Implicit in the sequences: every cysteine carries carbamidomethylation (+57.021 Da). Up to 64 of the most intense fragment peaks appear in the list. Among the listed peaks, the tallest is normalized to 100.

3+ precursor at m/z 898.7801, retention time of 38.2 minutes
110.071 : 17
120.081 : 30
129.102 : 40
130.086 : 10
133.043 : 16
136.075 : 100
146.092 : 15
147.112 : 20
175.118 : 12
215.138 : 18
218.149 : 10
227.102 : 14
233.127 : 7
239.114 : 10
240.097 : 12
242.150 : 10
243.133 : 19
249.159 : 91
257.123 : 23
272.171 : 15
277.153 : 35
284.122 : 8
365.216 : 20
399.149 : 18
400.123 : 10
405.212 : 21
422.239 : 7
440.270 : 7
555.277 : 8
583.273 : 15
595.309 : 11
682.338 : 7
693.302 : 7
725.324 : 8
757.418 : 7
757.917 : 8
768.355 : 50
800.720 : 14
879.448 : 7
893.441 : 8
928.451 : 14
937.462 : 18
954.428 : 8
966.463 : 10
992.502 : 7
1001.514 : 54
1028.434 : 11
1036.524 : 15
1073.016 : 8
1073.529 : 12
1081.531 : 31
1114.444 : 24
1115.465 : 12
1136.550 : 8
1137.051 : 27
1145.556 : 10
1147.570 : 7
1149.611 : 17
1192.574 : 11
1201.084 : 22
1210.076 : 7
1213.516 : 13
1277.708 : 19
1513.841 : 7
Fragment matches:
147.112 → y1 +K
218.149 → y2 +A
365.216 → y3 +F
595.309 → y5 +TE
937.462 → y8 +NEV
1036.524 → y9 +V
1149.611 → y10 +L
1277.708 → y11 +K
1513.841 → y13 +HV
757.418 → y13^2
1001.514 → y17^2
1081.531 → y18^2 +C
1145.556 → y19^2 +Q
277.153 → b2 +YL
405.212 → b3 +Q
693.302 → b5 +QC
129.102 → y1-H2O
130.086 → y1-NH3
992.502 → y17-H2O^2
1073.016 → y18-NH3^2
1136.550 → y19-H2O^2
1137.051 → y19-NH3^2
1201.084 → y20-NH3^2
249.159 → a2
242.150 → int. LQ
257.123 → int. QQ
725.324 → int. PFEDHV
110.071 → imm H
120.081 → imm F
133.043 → imm C(cam)
136.075 → imm Y
757.917 → y13^2+i
Peptide matches:
  YLQQCPFEDHVKLVNEVTEFAK	99%
Modifications: only the fixed ones; Elemental formula: C122H184N30O37S; Precursor mass error: +0.9 ppm; Backbone bonds with an ion: 13 of 21; Source protein: Albumin (ALB, P02768); Location: 54-75; Protein's organism: Homo sapiens; Precursor neutral mass: 2693.318 Da

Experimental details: The sample is from Homo sapiens. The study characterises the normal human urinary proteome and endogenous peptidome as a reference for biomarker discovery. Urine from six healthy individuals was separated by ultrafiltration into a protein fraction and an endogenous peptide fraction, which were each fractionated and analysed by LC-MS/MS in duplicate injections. Acquired with HCD fragmentation.